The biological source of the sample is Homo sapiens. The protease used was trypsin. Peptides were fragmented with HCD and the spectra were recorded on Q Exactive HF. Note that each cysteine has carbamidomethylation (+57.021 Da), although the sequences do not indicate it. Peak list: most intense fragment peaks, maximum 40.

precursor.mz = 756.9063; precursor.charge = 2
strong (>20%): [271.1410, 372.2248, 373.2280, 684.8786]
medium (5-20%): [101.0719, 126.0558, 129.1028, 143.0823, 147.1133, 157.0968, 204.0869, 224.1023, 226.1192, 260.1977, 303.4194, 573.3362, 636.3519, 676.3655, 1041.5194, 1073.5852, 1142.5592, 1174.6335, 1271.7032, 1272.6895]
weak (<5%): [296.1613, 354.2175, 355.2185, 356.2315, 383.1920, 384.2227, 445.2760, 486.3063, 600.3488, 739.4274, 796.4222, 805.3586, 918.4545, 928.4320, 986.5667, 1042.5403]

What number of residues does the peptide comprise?
It has 15 residues.

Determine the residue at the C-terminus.
Lysine, written K.

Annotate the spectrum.
147.1133 y(1) +K; 260.1977 y(2) +I; 445.2760 y(4) +GQ; 573.3362 y(5) +Q; 986.5667 y(9); 1073.5852 y(10) +S; 1174.6335 y(11) +T; 1271.7032 y(12) +P; 636.3519 y(12)++; 684.8786 y(13)++ +P; 129.1028 y(1)-H2O; 676.3655 y(13)-NH3++; 224.1023 b(3)-H2O; 296.1613 internal-PPT; 383.1920 internal-SPPT; 101.0719 immonium Q

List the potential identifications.
1. GSPPTSSNIVQGQIK	very strong